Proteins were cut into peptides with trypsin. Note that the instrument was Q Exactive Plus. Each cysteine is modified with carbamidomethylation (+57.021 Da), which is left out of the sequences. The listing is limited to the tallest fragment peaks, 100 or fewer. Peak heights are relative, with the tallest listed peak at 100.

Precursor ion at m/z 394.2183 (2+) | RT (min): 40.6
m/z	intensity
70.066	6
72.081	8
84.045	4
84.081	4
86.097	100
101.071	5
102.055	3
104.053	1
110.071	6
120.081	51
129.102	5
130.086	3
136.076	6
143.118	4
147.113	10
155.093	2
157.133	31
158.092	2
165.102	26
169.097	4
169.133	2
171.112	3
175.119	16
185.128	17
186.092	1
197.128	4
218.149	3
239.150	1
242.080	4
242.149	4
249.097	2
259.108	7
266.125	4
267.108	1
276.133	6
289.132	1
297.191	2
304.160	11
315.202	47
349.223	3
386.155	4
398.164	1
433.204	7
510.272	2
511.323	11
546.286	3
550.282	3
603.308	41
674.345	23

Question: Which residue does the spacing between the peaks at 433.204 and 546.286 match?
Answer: The gap is 113.082, which matches leucine or isoleucine (L/I), residue mass 113.084.

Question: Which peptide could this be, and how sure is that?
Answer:
- LAGIEER - 98%

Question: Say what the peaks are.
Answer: 84.045 = immonium E-H2O, 86.097 = immonium L/I, 102.055 = immonium E, 143.118 = int(GI-CO), 157.133 = a(2), 158.092 = y(1)-NH3, 171.112 = int(GI), 175.119 = y(1), 185.128 = b(2), 242.149 = b(3), 304.160 = y(2), 433.204 = y(3), 546.286 = y(4), 603.308 = y(5), 674.345 = y(6)

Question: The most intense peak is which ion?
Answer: The peak at m/z 86.097 is immonium L/I: the immonium ion of leucine or isoleucine.

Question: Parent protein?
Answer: Spectrin beta chain, non-erythrocytic 1 (Sptbn1, Q62261), residues 824 to 830; the same sequence is also encoded elsewhere (other genes: 1).